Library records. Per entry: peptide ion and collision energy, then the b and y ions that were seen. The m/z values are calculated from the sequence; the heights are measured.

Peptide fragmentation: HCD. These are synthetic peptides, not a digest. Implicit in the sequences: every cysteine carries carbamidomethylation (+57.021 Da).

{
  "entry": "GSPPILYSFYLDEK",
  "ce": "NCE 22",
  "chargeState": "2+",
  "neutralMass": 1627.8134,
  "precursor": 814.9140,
  "mz_values": [742.887, 1387.714, 1064.494, 815.430, 565.334, 1177.578, 901.430, 728.398, 276.155, 452.250, 694.361, 1290.662, 391.182, 339.166, 1484.767, 667.330, 504.266, 242.114, 786.403, 147.113, 1353.672, 1238.646, 145.061, 962.498, 1125.562, 1482.715],
  "intensity_values": [100, 5, 4, 4, 3, 3, 3, 2, 1, 1, 1, 1, 1, 1, 1, 1, 1, 1, 1, 1, 1, 1, 1, 1, 1, 1],
  "annotation": ["y12(2+)", "y11", "y8", "b8", "b6", "y9", "y7", "b7", "y2", "b5", "y11(2+)", "y10", "y3", "b4", "y12", "y5", "y4", "b3", "y13(2+)", "y1", "b12", "b11", "b2", "b9", "b10", "b13"]
}

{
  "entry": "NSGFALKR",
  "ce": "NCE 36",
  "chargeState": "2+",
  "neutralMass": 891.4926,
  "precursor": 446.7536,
  "mz_values": [691.425, 487.335, 175.119, 202.082, 416.298, 634.404, 778.457, 303.214, 389.732, 346.216, 317.705, 259.104, 244.171],
  "intensity_values": [100, 95, 65, 44, 44, 42, 42, 21, 21, 17, 17, 11, 8],
  "annotation": ["y6", "y4", "y1", "b2", "y3", "y5", "y7", "y2", "y7(2+)", "y6(2+)", "y5(2+)", "b3", "y4(2+)"]
}

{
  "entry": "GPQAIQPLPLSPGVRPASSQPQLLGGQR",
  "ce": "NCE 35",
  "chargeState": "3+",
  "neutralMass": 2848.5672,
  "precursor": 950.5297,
  "mz_values": [1128.135, 354.177, 1192.164, 1023.066, 283.140, 1248.706, 467.261, 175.119, 874.482, 1284.224, 155.081, 868.500, 1079.608, 595.320, 1338.712, 917.998, 417.220, 530.305, 1348.254, 747.910, 805.457, 996.559],
  "intensity_values": [100, 42, 35, 28, 23, 14, 13, 10, 10, 9, 8, 6, 6, 5, 5, 4, 3, 2, 2, 2, 2, 2],
  "annotation": ["y22(2+)", "b4", "y23(2+)", "y20(2+)", "b3", "y24(2+)", "b5", "y1", "y17(2+)", "y25(2+)", "b2", "y8", "y21(2+)", "b6", "y13", "y18(2+)", "y4", "y5", "y26(2+)", "y14(2+)", "b8", "y9"]
}

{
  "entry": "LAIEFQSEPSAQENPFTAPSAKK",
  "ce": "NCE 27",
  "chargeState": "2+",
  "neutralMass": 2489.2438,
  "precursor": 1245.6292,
  "mz_values": [1572.802, 530.330, 1032.505, 946.536, 918.457, 1788.876, 601.367, 702.382, 1097.027, 1153.569, 1317.680, 1060.579, 789.414, 427.255, 1388.717, 574.324, 786.904, 275.208],
  "intensity_values": [100, 68, 26, 25, 23, 23, 22, 22, 18, 14, 12, 12, 11, 11, 11, 9, 6, 6],
  "annotation": ["y15", "y5", "y19(2+)", "y9", "b8", "y17", "y6", "b6", "y20(2+)", "y21(2+)", "y12", "y10", "b7", "b4", "y13", "b5", "y15(2+)", "y2"]
}

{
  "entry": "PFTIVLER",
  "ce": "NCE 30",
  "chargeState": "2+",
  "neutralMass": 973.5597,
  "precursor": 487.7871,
  "mz_values": [730.446, 877.514, 245.128, 516.314, 629.398, 346.176, 417.246, 175.119, 304.162, 459.260, 558.329, 315.203],
  "intensity_values": [100, 43, 29, 28, 27, 16, 11, 9, 3, 3, 1, 1],
  "annotation": ["y6", "y7", "b2", "y4", "y5", "b3", "y3", "y1", "y2", "b4", "b5", "y5(2+)"]
}

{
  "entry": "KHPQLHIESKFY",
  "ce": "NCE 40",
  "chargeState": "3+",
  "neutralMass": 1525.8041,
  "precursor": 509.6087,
  "mz_values": [182.081, 329.150, 266.161, 631.332, 457.245, 371.211, 544.277, 673.319, 462.235, 923.462, 786.403, 535.791, 741.415, 518.777, 1036.546, 491.272, 582.806, 983.542, 427.753, 1070.574, 854.500, 1164.605],
  "intensity_values": [100, 67, 49, 12, 12, 10, 10, 9, 8, 8, 7, 6, 6, 4, 4, 3, 2, 2, 2, 1, 1, 1],
  "annotation": ["y1", "y2", "b2", "y10(2+)", "y3", "b6(2+)", "y4", "y5", "y7(2+)", "y7", "y6", "b9(2+)", "b6", "y8(2+)", "y8", "b4", "y9(2+)", "b8", "b7(2+)", "b9", "b7", "y9"]
}

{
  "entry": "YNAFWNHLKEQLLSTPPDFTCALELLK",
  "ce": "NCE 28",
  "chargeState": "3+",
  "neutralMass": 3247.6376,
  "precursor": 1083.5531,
  "mz_values": [702.366, 1403.724, 278.114, 349.151, 1306.671, 147.113, 1046.484, 933.400, 260.197, 772.886, 1209.618, 1504.772, 373.281, 682.298, 829.428, 1551.773, 502.324, 716.344, 1020.521, 1845.928, 796.405],
  "intensity_values": [100, 52, 44, 30, 25, 21, 15, 14, 12, 12, 11, 10, 10, 9, 8, 8, 7, 7, 6, 6, 6],
  "annotation": ["y12(2+)", "y12", "b2", "b3", "y11", "y1", "b8", "b7", "y2", "b12(2+)", "y10", "y13", "y3", "b5", "b13(2+)", "b26(2+)", "y4", "b11(2+)", "b17(2+)", "b15", "y14(2+)"]
}

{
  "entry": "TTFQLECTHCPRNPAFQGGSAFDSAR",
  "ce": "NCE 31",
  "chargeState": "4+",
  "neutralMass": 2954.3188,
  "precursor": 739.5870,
  "mz_values": [867.396, 595.283, 333.188, 203.103, 448.215, 907.409, 666.321, 981.435, 919.424, 918.415, 980.943, 753.353, 810.374, 839.408, 826.706, 869.392, 995.454, 823.364, 880.387, 1118.492, 1118.494, 1044.973, 1142.522, 478.230, 1183.013, 987.953, 745.997, 298.145, 1038.477, 1239.556, 789.011, 377.180, 871.891, 1101.994, 1145.510, 605.275, 1073.483, 655.810, 654.298, 720.356, 246.156, 498.231, 696.984, 1278.524, 952.098, 333.664, 350.171, 591.314, 658.971, 549.245, 571.765],
  "intensity_values": [100, 70, 49, 49, 45, 43, 39, 31, 31, 31, 28, 26, 25, 23, 17, 17, 14, 10, 10, 8, 8, 8, 8, 7, 7, 6, 6, 5, 5, 5, 5, 5, 5, 4, 4, 4, 4, 3, 3, 3, 3, 3, 2, 2, 2, 2, 2, 2, 2, 1, 1],
  "annotation": ["y9", "y5", "y3", "b2", "y4", "b15(2+)", "y6", "b8", "y17(2+)", "y24(3+)", "b16(2+)", "y7", "y8", "y16(2+)", "y22(3+)", "y23(3+)", "y10", "b13(2+)", "b7", "y20(2+)", "b9", "b17(2+)", "y11", "b4", "y21(2+)", "y18(2+)", "y20(3+)", "y5(2+)", "y19(2+)", "y22(2+)", "y21(3+)", "y7(2+)", "b14(2+)", "b19(2+)", "b20(2+)", "b15(3+)", "b18(2+)", "y13(2+)", "b16(3+)", "b6", "y2", "y10(2+)", "b17(3+)", "b10", "y25(3+)", "y6(2+)", "b3", "b5", "y18(3+)", "b13(3+)", "y11(2+)"]
}

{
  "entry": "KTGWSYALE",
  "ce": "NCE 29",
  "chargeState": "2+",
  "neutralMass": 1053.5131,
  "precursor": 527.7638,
  "mz_values": [794.383, 148.060, 261.145, 907.467, 723.346, 397.695, 473.251, 560.283, 332.182, 362.177, 495.245, 230.150, 454.237, 287.171, 582.277],
  "intensity_values": [100, 97, 49, 48, 21, 9, 6, 6, 3, 3, 2, 1, 1, 1, 1],
  "annotation": ["b7", "y1", "y2", "b8", "b6", "b7(2+)", "b4", "b5", "y3", "b6(2+)", "y4", "b2", "b8(2+)", "b3", "y5"]
}

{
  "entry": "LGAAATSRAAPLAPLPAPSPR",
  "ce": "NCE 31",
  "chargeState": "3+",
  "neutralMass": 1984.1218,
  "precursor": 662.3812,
  "mz_values": [624.346, 834.483, 1151.653, 312.677, 870.479, 456.257, 484.270, 737.430, 527.294, 576.330, 242.150, 836.978, 435.743, 313.187, 624.857, 171.113, 540.812, 872.497, 905.520, 1080.616, 936.526, 175.119, 801.460, 967.532, 417.745, 400.225, 908.015, 1361.790, 1115.657, 369.219, 485.272, 453.264, 264.150, 799.442, 1018.604, 228.632, 384.224, 1248.706, 359.204, 272.172, 750.936],
  "intensity_values": [100, 50, 27, 26, 23, 21, 20, 15, 13, 10, 10, 10, 10, 10, 10, 9, 9, 9, 7, 7, 6, 6, 6, 5, 4, 4, 3, 3, 3, 3, 3, 3, 3, 2, 2, 2, 2, 2, 2, 1, 1],
  "annotation": ["y6", "y8", "b13", "y6(2+)", "b10", "y4", "b11(2+)", "y7", "y5", "b13(2+)", "b3", "y17(2+)", "b10(2+)", "b4", "b14(2+)", "b2", "b12(2+)", "y18(2+)", "y9", "b12", "y20(2+)", "y1", "y16(2+)", "b11", "y8(2+)", "b9(2+)", "y19(2+)", "b15", "y11", "y7(2+)", "b6", "y9(2+)", "y5(2+)", "b9", "y10", "y4(2+)", "b5", "b14", "y3", "y2", "y15(2+)"]
}

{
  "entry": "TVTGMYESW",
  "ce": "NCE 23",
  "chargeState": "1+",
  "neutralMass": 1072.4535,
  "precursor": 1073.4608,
  "mz_values": [873.345, 782.339, 869.371, 653.296, 584.235, 490.233, 772.297, 292.129, 715.276, 421.172, 359.193, 201.123, 302.171, 972.413, 205.097],
  "intensity_values": [100, 94, 72, 46, 45, 30, 23, 17, 11, 10, 8, 2, 2, 2, 2],
  "annotation": ["y7", "b7", "b8", "b6", "y4", "b5", "y6", "y2", "y5", "y3", "b4", "b2", "b3", "y8", "y1"]
}

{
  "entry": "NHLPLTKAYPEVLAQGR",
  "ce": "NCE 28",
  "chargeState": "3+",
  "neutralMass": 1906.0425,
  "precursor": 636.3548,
  "mz_values": [771.936, 772.431, 869.484, 252.109, 365.193, 435.246, 828.478, 1032.547, 544.320, 643.389, 1103.584, 519.790, 431.236, 438.259, 1038.573, 666.867, 516.777, 676.378, 875.510, 575.330, 175.119, 616.343, 360.199, 682.372, 402.740, 804.473, 632.838, 232.140, 1332.727, 774.433, 738.914, 838.462, 568.317, 322.198, 462.246],
  "intensity_values": [100, 98, 73, 68, 63, 32, 27, 15, 14, 12, 12, 11, 10, 10, 10, 7, 7, 5, 4, 4, 4, 3, 3, 3, 2, 2, 2, 2, 1, 1, 1, 1, 1, 1, 1],
  "annotation": ["y14(2+)", "y7", "y8", "b2", "b3", "y8(2+)", "y15(2+)", "y9", "y5", "y6", "y10", "b9(2+)", "y4", "b8(2+)", "b9", "y12(2+)", "y9(2+)", "b6", "b8", "b5", "y1", "y11(2+)", "y3", "b12(2+)", "b7(2+)", "b7", "b11(2+)", "y2", "y12", "b14(2+)", "b13(2+)", "b15(2+)", "b10(2+)", "y6(2+)", "b4"]
}